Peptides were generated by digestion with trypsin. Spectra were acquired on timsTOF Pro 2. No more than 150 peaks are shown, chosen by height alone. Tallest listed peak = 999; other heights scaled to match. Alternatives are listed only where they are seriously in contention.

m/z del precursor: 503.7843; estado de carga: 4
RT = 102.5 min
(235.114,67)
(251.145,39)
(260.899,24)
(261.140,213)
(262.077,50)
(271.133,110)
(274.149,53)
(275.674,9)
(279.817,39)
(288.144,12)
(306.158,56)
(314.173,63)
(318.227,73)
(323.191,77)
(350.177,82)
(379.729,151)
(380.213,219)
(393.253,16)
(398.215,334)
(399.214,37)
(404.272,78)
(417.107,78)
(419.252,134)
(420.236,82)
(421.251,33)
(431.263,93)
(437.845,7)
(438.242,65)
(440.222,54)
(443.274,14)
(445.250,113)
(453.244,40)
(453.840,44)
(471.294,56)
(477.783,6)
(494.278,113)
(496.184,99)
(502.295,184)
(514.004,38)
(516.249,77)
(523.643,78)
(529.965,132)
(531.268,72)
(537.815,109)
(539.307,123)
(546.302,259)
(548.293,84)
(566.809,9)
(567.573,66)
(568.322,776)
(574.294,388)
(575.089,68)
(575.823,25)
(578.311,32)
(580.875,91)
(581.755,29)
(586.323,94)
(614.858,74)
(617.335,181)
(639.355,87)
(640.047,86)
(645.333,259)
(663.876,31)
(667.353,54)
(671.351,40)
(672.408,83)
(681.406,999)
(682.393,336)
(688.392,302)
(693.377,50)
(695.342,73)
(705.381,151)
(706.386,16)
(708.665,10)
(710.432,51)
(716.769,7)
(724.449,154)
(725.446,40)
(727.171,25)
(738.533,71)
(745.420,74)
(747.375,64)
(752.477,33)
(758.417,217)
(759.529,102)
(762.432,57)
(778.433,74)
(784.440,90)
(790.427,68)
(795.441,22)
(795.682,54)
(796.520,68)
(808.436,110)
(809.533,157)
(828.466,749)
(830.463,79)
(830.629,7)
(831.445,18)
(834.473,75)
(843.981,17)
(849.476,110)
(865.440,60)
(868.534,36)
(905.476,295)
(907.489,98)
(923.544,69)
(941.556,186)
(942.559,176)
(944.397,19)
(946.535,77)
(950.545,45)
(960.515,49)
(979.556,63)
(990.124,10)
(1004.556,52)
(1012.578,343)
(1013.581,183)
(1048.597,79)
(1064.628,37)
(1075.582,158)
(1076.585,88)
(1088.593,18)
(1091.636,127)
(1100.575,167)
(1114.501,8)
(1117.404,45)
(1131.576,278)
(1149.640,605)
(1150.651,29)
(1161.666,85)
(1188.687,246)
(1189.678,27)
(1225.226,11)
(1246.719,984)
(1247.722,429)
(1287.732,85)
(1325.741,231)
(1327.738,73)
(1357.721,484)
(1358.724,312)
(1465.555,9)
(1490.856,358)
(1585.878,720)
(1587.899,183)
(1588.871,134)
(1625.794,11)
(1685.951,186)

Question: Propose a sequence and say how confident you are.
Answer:
#1 IDVVPIEPHALFLGIHGGK: confident

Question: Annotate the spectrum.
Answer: internal PHA at 306.158 | internal DVV at 314.173 | y4 at 398.215 | internal LFLG at 431.263 | y5-NH3 at 494.278 | y11-NH3++ at 566.809 | y6 at 568.322 | internal PIEPH at 574.294 | internal PIEPHA at 645.333 | y7 at 681.406 | y15-H2O++ at 784.440 | y8 at 828.466 | y16-NH3++ at 834.473 | y9 at 941.556 | y9 iso1 at 942.559 | y10 at 1012.578 | y10 iso1 at 1013.581 | y11 at 1149.640 | y11 iso1 at 1150.651 | y12 at 1246.719 | y12 iso1 at 1247.722 | y13-H2O at 1357.721 | y13-H2O iso1 at 1358.724 | y15 at 1585.878

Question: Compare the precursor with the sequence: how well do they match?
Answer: Taking 503.7886 as the calculated m/z, the error equals -8.6 ppm.

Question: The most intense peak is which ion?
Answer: The peak at m/z 681.406 is y7: the last 7 residues (LGIHGGK), charge 1+.

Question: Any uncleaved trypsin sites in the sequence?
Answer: Missed sites: 0.

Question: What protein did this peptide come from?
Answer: Interleukin-1 receptor antagonist protein (IL1RN, P18510), residues 71 to 89.